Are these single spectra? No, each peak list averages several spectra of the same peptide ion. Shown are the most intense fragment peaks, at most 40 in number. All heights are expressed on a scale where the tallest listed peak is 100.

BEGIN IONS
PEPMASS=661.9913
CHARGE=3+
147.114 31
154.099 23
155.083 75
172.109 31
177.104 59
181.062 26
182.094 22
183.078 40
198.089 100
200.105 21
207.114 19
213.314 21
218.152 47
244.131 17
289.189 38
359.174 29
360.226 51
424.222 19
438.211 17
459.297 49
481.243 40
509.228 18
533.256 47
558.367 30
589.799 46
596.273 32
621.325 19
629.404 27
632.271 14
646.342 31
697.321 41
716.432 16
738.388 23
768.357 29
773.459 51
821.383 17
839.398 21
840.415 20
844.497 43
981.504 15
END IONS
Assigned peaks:
147.114: y1
218.152: y2
289.189: y3
360.226: y4
459.297: y5
558.367: y6
629.404: y7
716.432: y8
773.459: y9
844.497: y10
200.105: b2
182.094: b2-H2O
183.078: b2-NH3
172.109: a2
Match: QAGFSFAM(cam)ENAGSAVVAAAK [strong, 85%]; or QAGFSFAME(cam)NAGSAVVAAAK [very weak, 10%]
Localization is not certain.
Elemental formula: C86H134N24O28S
Explained intensity: 38%
Protein: 5-amino-6-(5-phospho-D-ribitylamino)uracil phosphatase YbjI (ybjI, P75809)
Protein's organism: Escherichia coli
Stretches of unproven order: Q1-A2, G3-N10

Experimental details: Source organism: Escherichia coli. Fragmentation method: HCD.